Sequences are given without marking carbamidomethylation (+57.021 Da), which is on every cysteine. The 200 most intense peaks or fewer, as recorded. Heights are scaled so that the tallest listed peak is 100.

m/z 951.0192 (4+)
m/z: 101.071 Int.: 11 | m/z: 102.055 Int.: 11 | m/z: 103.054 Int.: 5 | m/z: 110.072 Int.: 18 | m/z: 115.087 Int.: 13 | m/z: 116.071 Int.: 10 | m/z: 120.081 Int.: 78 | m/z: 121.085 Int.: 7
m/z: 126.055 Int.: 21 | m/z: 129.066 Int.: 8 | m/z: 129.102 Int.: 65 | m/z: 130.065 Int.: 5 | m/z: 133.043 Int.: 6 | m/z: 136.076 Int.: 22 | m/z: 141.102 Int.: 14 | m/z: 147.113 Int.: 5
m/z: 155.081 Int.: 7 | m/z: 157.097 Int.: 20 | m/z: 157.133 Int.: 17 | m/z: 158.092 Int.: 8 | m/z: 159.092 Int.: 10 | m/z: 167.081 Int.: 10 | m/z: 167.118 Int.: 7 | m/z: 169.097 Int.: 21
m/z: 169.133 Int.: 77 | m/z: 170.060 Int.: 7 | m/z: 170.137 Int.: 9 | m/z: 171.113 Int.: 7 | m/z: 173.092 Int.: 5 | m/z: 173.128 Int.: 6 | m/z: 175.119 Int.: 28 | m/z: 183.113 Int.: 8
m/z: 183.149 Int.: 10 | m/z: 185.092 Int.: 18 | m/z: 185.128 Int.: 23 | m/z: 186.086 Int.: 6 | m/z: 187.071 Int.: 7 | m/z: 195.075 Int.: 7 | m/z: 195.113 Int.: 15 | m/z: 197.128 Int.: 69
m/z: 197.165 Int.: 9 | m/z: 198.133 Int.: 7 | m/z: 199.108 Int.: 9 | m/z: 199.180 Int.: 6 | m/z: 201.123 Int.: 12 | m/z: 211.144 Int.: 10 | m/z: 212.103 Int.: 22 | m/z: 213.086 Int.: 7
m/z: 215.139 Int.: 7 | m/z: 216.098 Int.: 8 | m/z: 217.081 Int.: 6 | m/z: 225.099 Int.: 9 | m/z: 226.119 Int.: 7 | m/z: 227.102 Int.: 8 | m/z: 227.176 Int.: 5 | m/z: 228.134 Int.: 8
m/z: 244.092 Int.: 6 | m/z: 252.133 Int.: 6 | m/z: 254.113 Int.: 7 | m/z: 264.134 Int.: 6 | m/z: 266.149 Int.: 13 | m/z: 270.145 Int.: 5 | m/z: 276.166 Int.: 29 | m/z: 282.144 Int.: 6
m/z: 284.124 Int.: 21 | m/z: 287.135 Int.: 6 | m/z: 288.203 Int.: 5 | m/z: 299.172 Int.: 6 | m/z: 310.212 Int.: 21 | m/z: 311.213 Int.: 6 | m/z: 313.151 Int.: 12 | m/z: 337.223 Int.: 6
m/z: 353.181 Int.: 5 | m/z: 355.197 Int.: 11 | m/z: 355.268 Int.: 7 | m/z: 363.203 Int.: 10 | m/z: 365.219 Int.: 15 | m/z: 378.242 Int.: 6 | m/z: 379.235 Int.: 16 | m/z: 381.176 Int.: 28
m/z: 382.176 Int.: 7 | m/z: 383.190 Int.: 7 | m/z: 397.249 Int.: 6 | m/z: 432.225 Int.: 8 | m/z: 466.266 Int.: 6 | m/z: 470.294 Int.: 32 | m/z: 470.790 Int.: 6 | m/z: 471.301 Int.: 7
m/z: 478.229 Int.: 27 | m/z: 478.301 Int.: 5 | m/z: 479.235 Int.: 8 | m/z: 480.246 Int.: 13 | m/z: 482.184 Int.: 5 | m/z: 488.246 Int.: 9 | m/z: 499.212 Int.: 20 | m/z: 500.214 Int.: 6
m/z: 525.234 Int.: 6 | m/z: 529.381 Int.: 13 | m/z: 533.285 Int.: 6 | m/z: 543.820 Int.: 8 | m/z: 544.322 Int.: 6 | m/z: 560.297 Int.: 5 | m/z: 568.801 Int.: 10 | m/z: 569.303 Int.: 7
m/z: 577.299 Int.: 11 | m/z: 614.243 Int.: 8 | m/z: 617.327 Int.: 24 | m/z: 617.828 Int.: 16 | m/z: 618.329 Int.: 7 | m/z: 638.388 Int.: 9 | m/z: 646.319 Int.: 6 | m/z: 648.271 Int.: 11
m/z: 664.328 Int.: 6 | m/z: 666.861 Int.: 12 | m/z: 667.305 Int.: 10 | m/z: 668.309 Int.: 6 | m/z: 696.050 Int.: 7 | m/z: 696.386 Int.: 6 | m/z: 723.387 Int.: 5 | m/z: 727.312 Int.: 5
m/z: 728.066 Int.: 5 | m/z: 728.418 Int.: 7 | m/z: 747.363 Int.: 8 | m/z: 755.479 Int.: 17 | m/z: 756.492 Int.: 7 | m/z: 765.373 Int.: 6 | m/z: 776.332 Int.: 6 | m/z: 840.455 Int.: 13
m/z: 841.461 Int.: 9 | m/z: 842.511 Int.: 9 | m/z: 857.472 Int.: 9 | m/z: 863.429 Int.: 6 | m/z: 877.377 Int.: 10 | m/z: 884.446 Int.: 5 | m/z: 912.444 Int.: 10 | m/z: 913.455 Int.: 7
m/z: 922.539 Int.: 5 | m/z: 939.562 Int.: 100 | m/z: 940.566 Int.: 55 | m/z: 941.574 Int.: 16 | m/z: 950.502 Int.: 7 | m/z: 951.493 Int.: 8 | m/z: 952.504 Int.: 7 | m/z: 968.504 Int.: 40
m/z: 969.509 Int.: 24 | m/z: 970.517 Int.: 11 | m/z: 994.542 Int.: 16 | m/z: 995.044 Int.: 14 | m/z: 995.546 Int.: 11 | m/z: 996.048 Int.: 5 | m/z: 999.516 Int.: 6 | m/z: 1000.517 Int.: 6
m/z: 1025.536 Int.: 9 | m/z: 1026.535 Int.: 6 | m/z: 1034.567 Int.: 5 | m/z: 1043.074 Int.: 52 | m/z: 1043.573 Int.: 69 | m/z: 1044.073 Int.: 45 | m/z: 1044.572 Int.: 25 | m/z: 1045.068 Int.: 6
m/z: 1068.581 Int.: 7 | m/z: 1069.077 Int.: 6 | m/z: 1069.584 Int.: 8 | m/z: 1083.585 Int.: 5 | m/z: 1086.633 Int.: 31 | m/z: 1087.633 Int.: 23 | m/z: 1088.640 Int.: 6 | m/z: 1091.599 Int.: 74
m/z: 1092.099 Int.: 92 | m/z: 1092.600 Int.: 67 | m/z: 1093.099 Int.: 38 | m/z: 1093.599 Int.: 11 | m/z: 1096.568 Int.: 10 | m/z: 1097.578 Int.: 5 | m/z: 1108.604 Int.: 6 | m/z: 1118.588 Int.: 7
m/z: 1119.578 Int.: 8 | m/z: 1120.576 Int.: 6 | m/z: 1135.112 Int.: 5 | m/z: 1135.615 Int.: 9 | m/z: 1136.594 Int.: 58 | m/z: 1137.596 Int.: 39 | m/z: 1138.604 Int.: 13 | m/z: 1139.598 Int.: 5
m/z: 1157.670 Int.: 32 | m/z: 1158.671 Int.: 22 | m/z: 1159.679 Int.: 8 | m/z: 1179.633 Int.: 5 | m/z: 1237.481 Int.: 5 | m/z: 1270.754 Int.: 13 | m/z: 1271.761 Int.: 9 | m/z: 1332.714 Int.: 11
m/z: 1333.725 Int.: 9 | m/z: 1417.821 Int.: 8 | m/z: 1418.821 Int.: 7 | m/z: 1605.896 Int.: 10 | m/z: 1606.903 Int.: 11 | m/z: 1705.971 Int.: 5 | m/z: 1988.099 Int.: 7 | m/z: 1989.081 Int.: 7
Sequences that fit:
1. KILDPNTGEPAPVLSSPPPADVSTFLAFPSPEKLLR, 99%
Molecular formula: C175H278N42O52 | Monoisotopic mass: 3800.0400 Da | Precursor mass error: +2.0 ppm | Intensity explained: 73% | Backbone bonds with an ion: 22 of 35 | From protein: Ran GTPase-activating protein 1 (RANGAP1, P46060) | Taxon: Homo sapiens
Fragment assignments: 102.055 imm E, 120.081 imm F, 121.085 imm F iso1, 141.102 int(PA-CO), 157.097 int(SP-CO), 157.133 int(LA-CO), 158.092 y1-NH3, 167.081 int(SP-H2O), 167.118 int(PP-CO), 169.097 int(PA), 169.133 b3-H2O++, 173.128 int(LS-CO), 175.119 y1, 183.113 int(LS-H2O), 185.092 int(SP), 185.128 int(LA), 187.071 int(GE), 195.113 int(PP), 197.128 int(PV), 198.133 int(PV) iso1, 199.108 int(EP-CO), 199.180 int(IL-CO), 201.123 int(LS), 212.103 int(PN), 213.086 int(DP), 216.098 int(NT), 227.102 int(EP), 227.176 int(IL), 264.134 int(SPP-H2O), 266.149 int(PAP), 282.144 int(SPP), 284.124 int(GEP), 288.203 y2, 310.212 int(PVL), 311.213 int(PVL) iso1, 313.151 int(PNT), 355.197 int(PEK), 355.268 b3, 363.203 int(PPPA), 365.219 int(PAPV), 378.242 y6++, 381.176 int(PPAD), 382.176 int(PPAD) iso1, 383.190 int(PADV), 470.294 b4, 471.301 b4 iso1, 478.229 int(PPPAD), 478.301 int(PAPVL), 479.235 int(PPPAD) iso1, 480.246 int(PPADV), 499.212 int(PNTGE), 500.214 int(PNTGE) iso1, 529.381 y4, 533.285 b10++, 543.820 y9++, 544.322 y9++ iso1, 568.801 b11++, 569.303 b11++ iso1, 577.299 int(PPPADV), 617.327 b12++, 617.828 b12++ iso1, 618.329 b12++ iso2, 666.861 b13++, 728.066 y20+++, 755.479 y6, 842.511 y7, 922.539 y8-NH3, 939.562 y8, 940.566 y8 iso1, 941.574 y8 iso2, 968.504 b9, 969.509 b9 iso1, 970.517 b9 iso2, 994.542 y18++, 995.044 y18++ iso1, 995.546 y18++ iso2, 996.048 y18++ iso3, 1034.567 y19-NH3++, 1043.074 y19++, 1043.573 y19++ iso1, 1044.073 y19++ iso2, 1044.572 y19++ iso3, 1086.633 y9, 1087.633 y9 iso1, 1088.640 y9 iso2, 1091.599 y20++, 1092.099 y20++ iso1, 1092.600 y20++ iso2, 1093.099 y20++ iso3, 1108.604 a11, 1118.588 b11-H2O, 1119.578 b11-NH3, 1120.576 b11-NH3 iso1, 1135.112 y21++, 1135.615 y21++ iso1, 1136.594 b11, 1137.596 b11 iso1, 1138.604 b11 iso2, 1139.598 b11 iso3, 1157.670 y10, 1158.671 y10 iso1, 1159.679 y10 iso2, 1270.754 y11, 1271.761 y11 iso1, 1332.714 b13, 1333.725 b13 iso1, 1417.821 y12, 1418.821 y12 iso1, 1605.896 y14, 1606.903 y14 iso1, 1988.099 y18

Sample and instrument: The sample was obtained from Homo sapiens. Recorded for this sample: material: peripheral blood mononuclear cells; treatment: inflammatory stimulation; extract: nuclear proteins; method: Q Exactive LC-MS/MS. The enzyme used for digestion was trypsin. The experiment used HCD for fragmentation.